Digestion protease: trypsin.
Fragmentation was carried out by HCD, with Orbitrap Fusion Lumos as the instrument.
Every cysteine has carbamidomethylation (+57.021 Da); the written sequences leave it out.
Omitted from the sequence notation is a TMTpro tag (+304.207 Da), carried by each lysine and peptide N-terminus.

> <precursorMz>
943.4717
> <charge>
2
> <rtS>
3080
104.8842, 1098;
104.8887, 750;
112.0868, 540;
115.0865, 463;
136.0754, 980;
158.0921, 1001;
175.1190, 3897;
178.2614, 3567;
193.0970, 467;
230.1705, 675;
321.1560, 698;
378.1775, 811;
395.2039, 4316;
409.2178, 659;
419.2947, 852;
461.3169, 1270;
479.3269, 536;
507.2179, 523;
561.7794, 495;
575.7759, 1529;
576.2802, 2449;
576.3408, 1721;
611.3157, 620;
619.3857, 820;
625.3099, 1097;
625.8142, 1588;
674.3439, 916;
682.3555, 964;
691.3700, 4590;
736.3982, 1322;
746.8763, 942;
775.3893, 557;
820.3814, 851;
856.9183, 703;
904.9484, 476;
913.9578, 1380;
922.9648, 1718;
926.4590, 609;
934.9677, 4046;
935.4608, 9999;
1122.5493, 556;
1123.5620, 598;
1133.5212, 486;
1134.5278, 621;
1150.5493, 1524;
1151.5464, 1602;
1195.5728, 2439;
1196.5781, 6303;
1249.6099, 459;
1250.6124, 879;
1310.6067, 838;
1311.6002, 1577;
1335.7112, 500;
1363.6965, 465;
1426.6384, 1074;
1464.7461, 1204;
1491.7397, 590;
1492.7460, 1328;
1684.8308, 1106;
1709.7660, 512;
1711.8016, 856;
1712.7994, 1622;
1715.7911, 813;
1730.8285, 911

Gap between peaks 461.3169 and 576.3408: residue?
The interval measures 115.0239 and matches aspartate (D), residue mass 115.0269.

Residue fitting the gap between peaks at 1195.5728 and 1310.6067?
Gap of 115.0339 observed, consistent with residue mass 115.0269 for aspartate (D).

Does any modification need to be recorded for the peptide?
Modifications to report: none.

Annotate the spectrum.
112.09 = imm. R-NH3, 136.08 = imm. Y, 158.09 = y1-NH3, 175.12 = y1, 321.16 = y2-NH3, 378.18 = y3-NH3, 395.20 = y3, 461.32 = b1, 507.22 = y4-NH3, 575.78 = b7 2+, 576.34 = b2, 625.31 = b8 2+, 625.81 = b8 2+ M+1, 674.34 = b3-NH3, 691.37 = b3, 736.40 = y6, 1122.55 = a7, 1123.56 = a7 M+1, 1133.52 = b7-NH3, 1134.53 = b7-NH3 M+1, 1150.55 = b7, 1151.55 = b7 M+1, 1195.57 = y10, 1249.61 = b8, 1310.61 = y11, 1491.74 = b10

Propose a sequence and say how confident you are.
RDDGSWEVIEGYR, very strong

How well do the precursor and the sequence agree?
The error is -0.1 ppm relative to the theoretical m/z of 943.4718.

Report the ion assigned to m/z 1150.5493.
m/z 1150.5493 is identified as b7, representing the first 7 residues (RDDGSWE), charge 1+.

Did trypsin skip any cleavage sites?
No cut occurred after R1, so the count is 1.

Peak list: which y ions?
y1, y3, y6, y10 and y11.